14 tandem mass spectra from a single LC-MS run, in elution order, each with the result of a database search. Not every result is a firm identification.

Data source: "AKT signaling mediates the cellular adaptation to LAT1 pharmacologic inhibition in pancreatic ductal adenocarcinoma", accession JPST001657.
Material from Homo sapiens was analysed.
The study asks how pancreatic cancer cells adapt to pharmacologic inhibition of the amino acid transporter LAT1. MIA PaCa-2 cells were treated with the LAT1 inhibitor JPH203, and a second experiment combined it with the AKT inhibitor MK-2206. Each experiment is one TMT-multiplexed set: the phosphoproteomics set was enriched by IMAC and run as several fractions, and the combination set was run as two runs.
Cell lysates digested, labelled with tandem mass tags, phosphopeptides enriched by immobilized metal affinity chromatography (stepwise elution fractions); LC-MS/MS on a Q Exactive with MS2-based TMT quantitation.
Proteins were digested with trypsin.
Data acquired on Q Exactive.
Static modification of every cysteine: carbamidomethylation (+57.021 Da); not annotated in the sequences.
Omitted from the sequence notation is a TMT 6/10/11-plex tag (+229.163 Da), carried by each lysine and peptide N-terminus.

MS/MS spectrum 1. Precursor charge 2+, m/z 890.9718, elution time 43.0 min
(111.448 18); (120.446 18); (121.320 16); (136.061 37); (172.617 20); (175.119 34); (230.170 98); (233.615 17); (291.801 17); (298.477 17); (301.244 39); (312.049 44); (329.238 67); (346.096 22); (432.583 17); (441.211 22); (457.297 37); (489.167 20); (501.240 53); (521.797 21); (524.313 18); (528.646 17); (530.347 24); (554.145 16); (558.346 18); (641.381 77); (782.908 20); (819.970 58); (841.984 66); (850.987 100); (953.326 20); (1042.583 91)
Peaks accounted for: y1+ +R = 175.119 | y5+ = 501.240 | y8+ +PSK = 1042.583 | y8++ = 521.797 | b1+ +V = 329.238 | b2+ +Q = 457.297 | b3+ +T = 558.346 | b4-H3PO4+ = 641.381 | a1+ = 301.244 | a3+ = 530.347 | precursor-H3PO4++ = 841.984 | tag ion = 230.170
Proposed sequence: VQTT[Phospho]PSKPGGDR
Match confidence: 99%
Mods: phosphorylation on T4; Elemental formula: C67[13C]8H128N19[15N]2O26P; Monoisotopic mass: 1779.9286 Da

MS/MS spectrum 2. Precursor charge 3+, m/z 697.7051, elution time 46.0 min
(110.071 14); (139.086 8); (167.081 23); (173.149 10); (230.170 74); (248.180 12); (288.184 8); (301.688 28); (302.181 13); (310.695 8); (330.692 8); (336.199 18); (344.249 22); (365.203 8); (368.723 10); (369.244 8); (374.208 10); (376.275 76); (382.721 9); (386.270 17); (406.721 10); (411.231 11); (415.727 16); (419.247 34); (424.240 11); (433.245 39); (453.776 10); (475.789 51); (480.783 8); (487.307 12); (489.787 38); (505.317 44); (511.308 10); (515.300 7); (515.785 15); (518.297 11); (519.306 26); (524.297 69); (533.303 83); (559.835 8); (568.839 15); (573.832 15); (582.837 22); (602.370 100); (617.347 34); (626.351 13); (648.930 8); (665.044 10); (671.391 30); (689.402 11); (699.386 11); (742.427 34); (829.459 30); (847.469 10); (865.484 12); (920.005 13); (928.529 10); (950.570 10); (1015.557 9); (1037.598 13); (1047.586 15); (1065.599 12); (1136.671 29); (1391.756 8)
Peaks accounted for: y1+ +K = 376.275 | y2+ +E = 505.317 | y3+ +P = 602.370 | y3++ = 301.688 | b1+ +R = 386.270 | b3++ +PH = 310.695 | b5++ +GS = 382.721 | b6+ +T = 865.484 | b6++ = 433.245 | b7++ +L = 489.787 | b8+ +S = 1065.599 | b8++ = 533.303 | b9++ +V = 582.837 | b10++ +S = 626.351 | y2-H2O+ = 487.307 | y4-H3PO4+ = 671.391 | y4-H3PO4++ = 336.199 | y5-H3PO4+ = 742.427 | y6-H3PO4+ = 829.459 | y7-H3PO4+ = 928.529 | y8-H3PO4+ = 1015.557 | b3-NH3++ = 302.181 | b4-NH3++ = 330.692 | b5-NH3++ = 374.208 | b6-H2O+ = 847.469 | b6-H2O++ = 424.240 | b7-H2O++ = 480.783 | b8-H2O+ = 1047.586 | b8-H2O++ = 524.297 | b9-H2O++ = 573.832 | b10-H2O++ = 617.347 | b12-H3PO4+ = 1391.756 | a8+ = 1037.598 | precursor-H3PO4+++ = 665.044 | imm H = 110.071 | tag ion = 230.170
Proposed sequence: RPHGSTLSVSAS[Phospho]PEK
Match confidence: 90%
Also possible: RPHGSTLSVS[Phospho]ASPEK, 10%
These differ only in where the modification sits.
Mods: phosphorylation on S12; Elemental formula: C81[13C]8H150N23[15N]2O30P; Monoisotopic mass: 2090.0927 Da

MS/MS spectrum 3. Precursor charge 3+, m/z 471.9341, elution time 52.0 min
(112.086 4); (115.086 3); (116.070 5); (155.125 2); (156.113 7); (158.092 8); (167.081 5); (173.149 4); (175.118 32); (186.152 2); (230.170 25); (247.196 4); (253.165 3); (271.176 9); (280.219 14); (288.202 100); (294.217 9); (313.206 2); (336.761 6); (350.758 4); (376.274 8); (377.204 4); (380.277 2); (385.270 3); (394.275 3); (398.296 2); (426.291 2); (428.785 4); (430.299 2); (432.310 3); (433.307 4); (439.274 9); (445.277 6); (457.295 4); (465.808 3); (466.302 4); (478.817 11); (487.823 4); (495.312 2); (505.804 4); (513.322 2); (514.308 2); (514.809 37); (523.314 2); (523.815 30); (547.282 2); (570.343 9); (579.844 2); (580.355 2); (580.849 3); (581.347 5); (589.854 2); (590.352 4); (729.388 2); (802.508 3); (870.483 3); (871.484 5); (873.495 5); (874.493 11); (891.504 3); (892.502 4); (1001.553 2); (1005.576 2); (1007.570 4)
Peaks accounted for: y1+ +R = 175.118 | y2+ +L = 288.202 | y5+ +SGD = 547.282 | b1++ +K = 294.217 | b2++ +L = 350.758 | y1-NH3+ = 158.092 | y2-NH3+ = 271.176 | y7-H3PO4+ = 729.388 | b3-H3PO4++ = 385.270 | b4-H3PO4++ = 428.785 | b5-H3PO4++ = 457.295 | b6-H3PO4++ = 514.809 | precursor-H3PO4+++ = 439.274 | imm R-NH3 = 112.086 | tag ion = 230.170
Proposed sequence: KLS[Phospho]SGDLR
Match confidence: 95%
Mods: phosphorylation on S3; Elemental formula: C52[13C]8H107N14[15N]2O20P; Monoisotopic mass: 1412.7794 Da

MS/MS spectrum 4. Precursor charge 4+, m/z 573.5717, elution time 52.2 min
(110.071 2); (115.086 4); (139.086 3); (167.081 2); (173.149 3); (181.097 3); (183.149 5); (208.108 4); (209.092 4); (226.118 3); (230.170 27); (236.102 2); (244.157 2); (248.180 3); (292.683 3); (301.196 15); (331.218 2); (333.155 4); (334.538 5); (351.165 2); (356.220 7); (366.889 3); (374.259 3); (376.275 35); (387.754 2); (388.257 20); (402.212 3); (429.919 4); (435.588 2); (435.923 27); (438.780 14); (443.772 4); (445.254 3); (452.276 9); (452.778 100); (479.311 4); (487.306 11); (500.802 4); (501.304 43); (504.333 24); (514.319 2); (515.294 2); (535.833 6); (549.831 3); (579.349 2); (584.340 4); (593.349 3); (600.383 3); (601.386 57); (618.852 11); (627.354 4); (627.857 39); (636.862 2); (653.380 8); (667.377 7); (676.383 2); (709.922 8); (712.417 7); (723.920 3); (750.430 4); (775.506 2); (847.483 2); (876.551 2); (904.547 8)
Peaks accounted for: y1+ +K = 376.275 | y2+ +Q = 504.333 | y3+ +P = 601.386 | y3++ = 301.196 | b1+ +T = 331.218 | b3+ +SK = 775.506 | b3++ = 388.257 | b4+ +E = 904.547 | b4++ = 452.778 | b5++ +P = 501.304 | b6++ +P = 549.831 | b7++ +S = 593.349 | y2-NH3+ = 487.306 | y2-NH3++ = 244.157 | y3-NH3++ = 292.683 | y4-NH3+ = 712.417 | b4-H2O++ = 443.772 | b7-H2O++ = 584.340 | b8-H3PO4++ = 627.857 | b9-H3PO4++ = 676.383 | a4+ = 876.551 | int. QP = 226.118 | tag ion = 230.170
Proposed sequence: TSKEPPSS[Phospho]PLQPQK
Match confidence: 70%
Also possible: TSKEPPS[Phospho]SPLQPQK, 30%
These differ only in where the modification sits.

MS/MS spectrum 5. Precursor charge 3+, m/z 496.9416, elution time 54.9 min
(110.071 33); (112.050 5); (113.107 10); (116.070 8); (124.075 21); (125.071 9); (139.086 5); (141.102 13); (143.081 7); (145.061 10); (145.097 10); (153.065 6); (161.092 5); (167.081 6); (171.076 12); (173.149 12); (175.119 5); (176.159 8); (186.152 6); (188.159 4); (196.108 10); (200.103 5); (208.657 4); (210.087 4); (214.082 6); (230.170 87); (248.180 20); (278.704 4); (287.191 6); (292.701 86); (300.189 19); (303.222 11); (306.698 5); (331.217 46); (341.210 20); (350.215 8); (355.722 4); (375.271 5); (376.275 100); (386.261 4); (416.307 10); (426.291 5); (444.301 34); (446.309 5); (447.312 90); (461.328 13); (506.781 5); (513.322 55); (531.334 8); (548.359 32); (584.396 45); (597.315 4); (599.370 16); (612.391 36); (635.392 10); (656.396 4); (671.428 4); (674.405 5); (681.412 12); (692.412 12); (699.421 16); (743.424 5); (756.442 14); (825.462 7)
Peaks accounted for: y1+ +K = 376.275 | y2+ +A = 447.312 | y3+ +T = 548.359 | y4+ +S = 635.392 | y5+ +G = 692.412 | b1+ +T = 331.217 | b2+ +I = 444.301 | y3-NH3+ = 531.334 | y5-H2O+ = 674.405 | b2-H2O+ = 426.291 | b3-H3PO4+ = 513.322 | b4-H3PO4+ = 612.391 | b5-H3PO4+ = 699.421 | b6-H3PO4+ = 756.442 | a1+ = 303.222 | a2+ = 416.307 | int. SG = 145.061 | tag ion = 230.170
Proposed sequence: TIS[Phospho]VSGSTAK
Match confidence: 95%
Mods: phosphorylation on S3; Elemental formula: C55[13C]8H112N13[15N]2O23P; Monoisotopic mass: 1487.8002 Da

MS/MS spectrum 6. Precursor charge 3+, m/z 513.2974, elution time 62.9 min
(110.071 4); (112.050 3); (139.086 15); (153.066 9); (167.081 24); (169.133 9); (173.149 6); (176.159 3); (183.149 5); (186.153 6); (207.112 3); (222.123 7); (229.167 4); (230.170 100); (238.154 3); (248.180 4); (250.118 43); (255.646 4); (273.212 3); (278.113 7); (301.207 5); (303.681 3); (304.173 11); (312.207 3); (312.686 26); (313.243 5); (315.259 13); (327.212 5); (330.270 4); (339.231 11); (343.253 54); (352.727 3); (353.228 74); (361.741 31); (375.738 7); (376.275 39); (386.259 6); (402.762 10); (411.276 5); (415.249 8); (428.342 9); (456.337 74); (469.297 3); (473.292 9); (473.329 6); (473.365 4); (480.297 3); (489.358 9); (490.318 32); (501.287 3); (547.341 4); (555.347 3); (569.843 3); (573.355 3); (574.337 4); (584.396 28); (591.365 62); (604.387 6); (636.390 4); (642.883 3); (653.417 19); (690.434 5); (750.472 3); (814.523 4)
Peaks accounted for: y1+ +K = 376.275 | y2+ +N = 490.318 | y3+ +T = 591.365 | y4+ +V = 690.434 | b1+ +L = 343.253 | b2+ +I = 456.337 | b3+ +Q = 584.396 | y2-NH3+ = 473.292 | y3-H2O+ = 573.355 | y3-NH3+ = 574.337 | b4-H3PO4+ = 653.417 | b5-H3PO4+ = 750.472 | a1+ = 315.259 | a2+ = 428.342 | tag ion = 230.170
Proposed sequence: LIQS[Phospho]PVTNK
Match confidence: 99%
Mods: phosphorylation on S4; Elemental formula: C60[13C]8H119N14[15N]2O21P; Monoisotopic mass: 1536.8682 Da

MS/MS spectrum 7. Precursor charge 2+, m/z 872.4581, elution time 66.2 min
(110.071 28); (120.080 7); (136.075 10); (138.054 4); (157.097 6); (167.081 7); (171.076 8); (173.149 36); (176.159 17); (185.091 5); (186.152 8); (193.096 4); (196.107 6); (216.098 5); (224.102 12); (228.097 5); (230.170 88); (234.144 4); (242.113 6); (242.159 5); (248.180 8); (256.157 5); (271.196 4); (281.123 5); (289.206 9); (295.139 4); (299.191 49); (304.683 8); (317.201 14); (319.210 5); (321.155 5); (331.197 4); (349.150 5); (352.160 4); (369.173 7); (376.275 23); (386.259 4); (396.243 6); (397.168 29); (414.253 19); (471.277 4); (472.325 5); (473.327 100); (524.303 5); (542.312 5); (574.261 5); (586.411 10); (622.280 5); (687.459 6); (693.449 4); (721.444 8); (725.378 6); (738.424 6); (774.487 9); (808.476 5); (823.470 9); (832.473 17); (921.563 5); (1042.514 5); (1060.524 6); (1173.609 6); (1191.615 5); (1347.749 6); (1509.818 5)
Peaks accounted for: y1+ +K = 376.275 | y2+ +P = 473.327 | y3+ +L = 586.411 | y4+ +T = 687.459 | y5+ +S = 774.487 | y6+ +F = 921.563 | y11+ = 1347.749 | b1+ +S[Phospho] = 397.168 | b4+ +PGA = 622.280 | b2-H3PO4+ = 396.243 | b4-H3PO4+ = 524.303 | b6-H3PO4+ = 725.378 | b9-H3PO4+ = 1060.524 | b10-H3PO4+ = 1173.609 | a1+ = 369.173 | precursor-H3PO4++ = 823.470 | int. GAS = 216.098 | int. SNF = 349.150 | int. PGASNF = 574.261 | imm F = 120.080 | tag ion = 230.170
Proposed sequence: S[Phospho]PGASNFSTLPK
Match confidence: 80%
Also possible: SPGAS[Phospho]NFSTLPK, 20%
These differ only in where the modification sits.

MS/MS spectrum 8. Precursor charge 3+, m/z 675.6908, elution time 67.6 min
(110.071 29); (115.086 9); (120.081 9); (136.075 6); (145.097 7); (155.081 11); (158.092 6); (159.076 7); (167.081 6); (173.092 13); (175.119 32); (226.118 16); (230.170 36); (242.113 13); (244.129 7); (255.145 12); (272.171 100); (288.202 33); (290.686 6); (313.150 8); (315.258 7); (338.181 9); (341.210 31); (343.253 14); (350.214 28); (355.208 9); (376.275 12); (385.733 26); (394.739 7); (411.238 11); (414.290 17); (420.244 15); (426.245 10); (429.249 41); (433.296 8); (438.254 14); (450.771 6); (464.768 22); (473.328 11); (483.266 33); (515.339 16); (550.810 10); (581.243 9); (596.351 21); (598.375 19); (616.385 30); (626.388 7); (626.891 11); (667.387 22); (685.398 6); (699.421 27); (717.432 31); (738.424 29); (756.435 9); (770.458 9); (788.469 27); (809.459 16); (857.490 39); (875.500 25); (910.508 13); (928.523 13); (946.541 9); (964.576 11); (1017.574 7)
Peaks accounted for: y1+ +R = 175.119 | y2+ +P = 272.171 | y5+ +GAT[Phospho] = 581.243 | b1+ +I = 343.253 | b2+ +A = 414.290 | b3+ +T = 515.339 | b4+ +T = 616.385 | b5+ +T = 717.432 | b6+ +A = 788.469 | b7+ +S = 875.500 | b8+ +A = 946.541 | b9+ +A = 1017.574 | y1-NH3+ = 158.092 | y2-NH3+ = 255.145 | y3-H3PO4+ = 355.208 | y4-H3PO4+ = 426.245 | y5-H3PO4+ = 483.266 | y6-H3PO4+ = 596.351 | y7-H3PO4+ = 667.387 | y8-H3PO4+ = 738.424 | y9-H3PO4+ = 809.459 | y10-H3PO4+ = 910.508 | b4-H2O+ = 598.375 | b5-H2O+ = 699.421 | b6-H2O+ = 770.458 | b7-H2O+ = 857.490 | b8-H2O+ = 928.523 | a1+ = 315.258 | int. AT-CO = 145.097 | int. AT-H2O = 155.081 | int. AS = 159.076 | int. AT = 173.092 | int. AAT-H2O = 226.118 | int. AAT = 244.129 | tag ion = 230.170
Proposed sequence: IATTTASAATAAAIGAT[Phospho]PR
Match confidence: 99%
Mods: phosphorylation on T17; Elemental formula: C80[13C]4H147N23[15N]O31P; Monoisotopic mass: 2024.0506 Da

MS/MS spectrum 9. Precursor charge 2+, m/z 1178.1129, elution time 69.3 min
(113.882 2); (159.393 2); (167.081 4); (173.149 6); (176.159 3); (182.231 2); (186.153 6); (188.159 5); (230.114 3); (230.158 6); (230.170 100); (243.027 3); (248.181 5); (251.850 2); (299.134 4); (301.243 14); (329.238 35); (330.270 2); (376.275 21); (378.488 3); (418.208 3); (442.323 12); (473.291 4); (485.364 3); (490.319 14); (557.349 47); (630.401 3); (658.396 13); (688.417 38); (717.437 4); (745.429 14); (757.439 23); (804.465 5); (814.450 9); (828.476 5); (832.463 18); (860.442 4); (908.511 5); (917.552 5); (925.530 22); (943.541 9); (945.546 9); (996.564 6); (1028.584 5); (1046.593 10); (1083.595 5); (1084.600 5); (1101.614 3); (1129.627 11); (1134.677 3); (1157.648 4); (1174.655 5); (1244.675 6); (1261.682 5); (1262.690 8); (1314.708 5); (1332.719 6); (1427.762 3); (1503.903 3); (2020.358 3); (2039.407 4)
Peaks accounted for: y1+ +K = 376.275 | y2+ +N = 490.319 | y4+ +PT = 688.417 | b1+ +V = 329.238 | b2+ +L = 442.323 | b3+ +D = 557.349 | b4+ +T = 658.396 | b5+ +S = 745.429 | b6+ +S = 832.463 | b7+ +L = 945.546 | b8+ +T = 1046.593 | b9+ +Q = 1174.655 | b10+ +S = 1261.682 | b11+ +A = 1332.719 | y2-NH3+ = 473.291 | y5-H3PO4+ = 757.439 | y6-H3PO4+ = 828.476 | y7-H3PO4+ = 925.530 | y8-H3PO4+ = 996.564 | y9-H3PO4+ = 1083.595 | b6-H2O+ = 814.450 | b8-H2O+ = 1028.584 | b11-H2O+ = 1314.708 | a1+ = 301.243 | a4+ = 630.401 | a5+ = 717.437 | a6+ = 804.465 | a7+ = 917.552 | int. TQ = 230.114 | tag ion = 230.170 | y9-H3PO4+ isotope = 1084.600 | b10+ isotope = 1262.690
Proposed sequence: VLDTSSLTQSAPAS[Phospho]PTNK
Match confidence: 99%
Mods: phosphorylation on S14; Elemental formula: C92[13C]8H170N23[15N]2O37P; Monoisotopic mass: 2354.2136 Da

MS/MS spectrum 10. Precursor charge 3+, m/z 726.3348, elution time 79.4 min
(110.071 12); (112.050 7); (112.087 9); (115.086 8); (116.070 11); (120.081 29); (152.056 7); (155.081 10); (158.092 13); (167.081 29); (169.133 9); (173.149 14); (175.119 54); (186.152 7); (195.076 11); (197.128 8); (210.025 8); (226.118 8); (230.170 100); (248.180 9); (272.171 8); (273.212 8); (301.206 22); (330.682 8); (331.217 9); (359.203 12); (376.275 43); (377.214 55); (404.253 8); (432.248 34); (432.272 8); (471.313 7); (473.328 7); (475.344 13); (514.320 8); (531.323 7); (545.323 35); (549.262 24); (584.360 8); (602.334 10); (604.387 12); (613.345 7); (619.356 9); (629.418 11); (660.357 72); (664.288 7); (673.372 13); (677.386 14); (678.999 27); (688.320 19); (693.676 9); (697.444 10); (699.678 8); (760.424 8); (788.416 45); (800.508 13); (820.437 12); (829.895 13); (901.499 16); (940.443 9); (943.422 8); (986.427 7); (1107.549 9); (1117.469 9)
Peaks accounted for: y1+ +R = 175.119 | y3+ +TT = 377.214 | y5+ +GD = 549.262 | y6+ +D = 664.288 | b1+ +A = 301.206 | b2+ +M = 432.248 | b4+ +LD = 660.357 | b5+ +Q = 788.416 | b6+ +L = 901.499 | y1-NH3+ = 158.092 | y3-H2O+ = 359.203 | a1+ = 273.212 | a2+ = 404.253 | a5+ = 760.424 | precursor-H3PO4+++ = 693.676 | imm R-NH3 = 112.087 | tag ion = 230.170
Proposed sequence: AMLDQLMGTS[Phospho]RDGDTTR
Match confidence: 60%
Also possible: AMLDQLMGT[Phospho]SRDGDTTR, 40%
These differ only in where the modification sits.

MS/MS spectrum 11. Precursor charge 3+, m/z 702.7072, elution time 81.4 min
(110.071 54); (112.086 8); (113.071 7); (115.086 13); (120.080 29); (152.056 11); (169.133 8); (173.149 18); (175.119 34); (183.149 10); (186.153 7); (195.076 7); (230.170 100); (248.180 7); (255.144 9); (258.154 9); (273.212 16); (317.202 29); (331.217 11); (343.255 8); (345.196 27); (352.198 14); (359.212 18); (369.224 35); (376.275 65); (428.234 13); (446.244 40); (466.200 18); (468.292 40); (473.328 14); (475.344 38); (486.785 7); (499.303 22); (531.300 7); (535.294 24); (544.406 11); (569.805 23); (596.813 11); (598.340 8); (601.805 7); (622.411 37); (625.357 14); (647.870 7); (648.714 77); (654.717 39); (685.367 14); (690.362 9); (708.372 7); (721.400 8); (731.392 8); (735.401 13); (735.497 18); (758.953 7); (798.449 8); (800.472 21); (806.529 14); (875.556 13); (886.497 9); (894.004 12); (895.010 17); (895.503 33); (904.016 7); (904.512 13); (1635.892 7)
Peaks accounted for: y1+ +K = 376.275 | y2+ +V = 475.344 | y3+ +F = 622.411 | y4+ +L = 735.497 | y5+ +A = 806.529 | b1+ +D = 345.196 | y6-H2O+ = 875.556 | y12-H3PO4++ = 758.953 | b2-CH4SO+ = 428.234 | b4-CH4SO+ = 598.340 | b9-H3PO4++ = 601.805 | a1+ = 317.202 | imm R-NH3 = 112.086 | imm F = 120.080 | tag ion = 230.170
Proposed sequence: DM[Oxidation]LGS[Phospho]LRDSALFVK
Match confidence: 60%
Also possible: DM[Oxidation]LGSLRDS[Phospho]ALFVK, 40%
These differ only in where the modification sits.

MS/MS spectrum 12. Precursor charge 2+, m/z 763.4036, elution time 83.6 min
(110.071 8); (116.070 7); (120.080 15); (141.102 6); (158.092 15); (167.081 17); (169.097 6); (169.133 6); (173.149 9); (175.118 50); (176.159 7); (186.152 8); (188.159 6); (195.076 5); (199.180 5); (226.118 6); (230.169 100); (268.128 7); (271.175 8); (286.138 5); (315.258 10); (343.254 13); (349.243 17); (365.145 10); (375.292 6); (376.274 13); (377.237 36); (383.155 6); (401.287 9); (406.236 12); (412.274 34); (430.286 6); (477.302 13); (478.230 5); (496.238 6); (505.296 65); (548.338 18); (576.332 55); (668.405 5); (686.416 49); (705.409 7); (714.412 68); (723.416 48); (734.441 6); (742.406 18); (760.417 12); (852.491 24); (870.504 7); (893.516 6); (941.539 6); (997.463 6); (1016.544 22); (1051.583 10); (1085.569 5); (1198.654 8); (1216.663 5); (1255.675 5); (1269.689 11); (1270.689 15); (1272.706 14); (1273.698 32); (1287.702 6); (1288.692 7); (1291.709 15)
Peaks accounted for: y1+ +R = 175.118 | y3+ +LL = 401.287 | y6+ +PST = 686.416 | b1+ +F = 377.237 | b2+ +Q = 505.296 | b3+ +A = 576.332 | y1-NH3+ = 158.092 | y2-NH3+ = 271.175 | y6-H2O+ = 668.405 | y8-H3PO4+ = 852.491 | y10-H3PO4+ = 1051.583 | b5-H3PO4+ = 742.406 | a1+ = 349.243 | a2+ = 477.302 | a3+ = 548.338 | precursor-H3PO4++ = 714.412 | int. AP-CO = 141.102 | int. AP = 169.097 | int. PST-H2O = 268.128 | int. PST = 286.138 | imm F = 120.080 | tag ion = 230.169
Proposed sequence: FQAPS[Phospho]PSTLLR
Match confidence: 95%
Mods: phosphorylation on S5; Elemental formula: C63[13C]4H110N16[15N]O21P; Monoisotopic mass: 1524.7904 Da

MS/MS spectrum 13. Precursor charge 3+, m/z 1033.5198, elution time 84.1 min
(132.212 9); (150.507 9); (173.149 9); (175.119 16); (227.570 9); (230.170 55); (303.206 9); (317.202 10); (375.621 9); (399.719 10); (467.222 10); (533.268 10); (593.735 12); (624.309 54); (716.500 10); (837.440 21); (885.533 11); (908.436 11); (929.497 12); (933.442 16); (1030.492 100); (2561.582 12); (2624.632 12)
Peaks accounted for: y1+ +R = 175.119 | y6+ = 624.309 | y9+ +PPD = 933.442 | y9++ = 467.222 | y10+ +P = 1030.492 | b1+ +S = 317.202 | b12-H3PO4++ = 837.440 | b14-H3PO4++ = 929.497 | tag ion = 230.170
Proposed sequence: SS[Phospho]STGNLLDKDDLAIPPPDYGAASR
Match confidence: 35%
Also possible: SSS[Phospho]TGNLLDKDDLAIPPPDYGAASR, 35%; SSST[Phospho]GNLLDKDDLAIPPPDYGAASR, 20%
These differ only in where the modification sits.

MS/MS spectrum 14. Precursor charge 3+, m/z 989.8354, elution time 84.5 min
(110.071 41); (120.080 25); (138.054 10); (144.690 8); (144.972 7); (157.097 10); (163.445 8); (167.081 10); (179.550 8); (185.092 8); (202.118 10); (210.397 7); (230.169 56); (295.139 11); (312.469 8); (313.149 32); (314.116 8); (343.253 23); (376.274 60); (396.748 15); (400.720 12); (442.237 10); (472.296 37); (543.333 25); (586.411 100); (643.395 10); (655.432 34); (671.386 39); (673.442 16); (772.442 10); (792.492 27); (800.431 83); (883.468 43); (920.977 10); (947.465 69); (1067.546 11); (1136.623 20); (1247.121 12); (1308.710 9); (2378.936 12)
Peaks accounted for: y1+ +K = 376.274 | y3+ +PL = 586.411 | b1+ +L = 343.253 | b2+ +E = 472.296 | b3+ +A = 543.333 | b4+ +Q = 671.386 | b5+ +E = 800.431 | b6+ +M[Oxidation] = 947.465 | y4-H3PO4+ = 655.432 | y5-H3PO4+ = 792.492 | y5-H3PO4++ = 396.748 | y9-H3PO4+ = 1136.623 | b6-CH4SO+ = 883.468 | b8-CH4SO+ = 1067.546 | a4+ = 643.395 | a5+ = 772.442 | int. PS-CO = 157.097 | int. PS-H2O = 167.081 | int. PS = 185.092 | int. PSQ-H2O = 295.139 | int. PSQ = 313.149 | imm H = 110.071 | imm F = 120.080 | tag ion = 230.169
Proposed sequence: LEAQEM[Oxidation]PSQLFTLGASEHS[Phospho]PLK
Match confidence: 98%
Mods: oxidation on M6 and phosphorylation on S19; Elemental formula: C122[13C]8H210N29[15N]2O43PS; Monoisotopic mass: 2966.4866 Da